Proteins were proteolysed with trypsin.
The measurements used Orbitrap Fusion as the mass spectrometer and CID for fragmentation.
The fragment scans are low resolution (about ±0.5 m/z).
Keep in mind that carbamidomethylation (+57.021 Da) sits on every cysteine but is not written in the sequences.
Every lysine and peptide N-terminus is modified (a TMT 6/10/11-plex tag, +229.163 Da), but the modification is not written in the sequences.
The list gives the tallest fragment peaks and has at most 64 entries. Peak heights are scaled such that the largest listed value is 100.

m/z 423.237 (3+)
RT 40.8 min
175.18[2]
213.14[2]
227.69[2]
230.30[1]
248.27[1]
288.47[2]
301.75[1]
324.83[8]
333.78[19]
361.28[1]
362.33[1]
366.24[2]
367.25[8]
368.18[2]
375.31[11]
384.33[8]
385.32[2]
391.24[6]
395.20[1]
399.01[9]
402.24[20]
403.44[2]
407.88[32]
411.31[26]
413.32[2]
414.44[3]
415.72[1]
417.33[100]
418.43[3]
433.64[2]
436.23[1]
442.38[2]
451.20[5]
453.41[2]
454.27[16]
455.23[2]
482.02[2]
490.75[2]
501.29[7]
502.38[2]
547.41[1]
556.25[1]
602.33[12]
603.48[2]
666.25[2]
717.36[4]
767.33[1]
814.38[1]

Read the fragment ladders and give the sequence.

Neutral precursor mass: 1266.689 Da, from m/z 423.237 at charge 3+.

y ladder as read from the C-terminus, with water plus a proton (19.018) as the base:
y? 402.24: +383.22 = residues left unassigned
y? 501.29: +99.05 = V
y? 602.33: +101.04 = T
y? 717.36: +115.03 = D
Last y -> MH+ (whole peptide): 550.34 = residues left unassigned

b ladder as read from the N-terminus, with a proton (1.007) as the base:
b1 367.25: +366.24 = H with the terminal +229.16
b2 454.27: +87.02 = S

Between the cleavages of b 454.27 and y 717.36, by the precursor mass: 97.07 = P

These steps get as far as HSPDTV[383.22 Da], leaving the gaps open.

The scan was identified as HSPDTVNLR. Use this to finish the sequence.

- NLR: calculated 383.228, observed 383.22
The whole peptide comes to 1266.688 Da, against 1266.689 measured.

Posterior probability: 99%
Assigned peaks: 227.69 [b2^2], 324.83 [b4-18^2], 333.78 [b4^2], 367.25 [b1], 368.18 [b1 isotope], 375.31 [b5-18^2], 384.33 [b5^2], 399.01 [y7-18^2 or y7-17^2], 402.24 [y3], 403.44 [y3 isotope], 407.88 [y7^2], 417.33 [precursor-18^3], 451.20 [y8^2], 454.27 [b2], 455.23 [b2 isotope], 490.75 [b7^2], 501.29 [y4], 502.38 [y4 isotope], 602.33 [y5], 603.48 [y5 isotope], 717.36 [y6]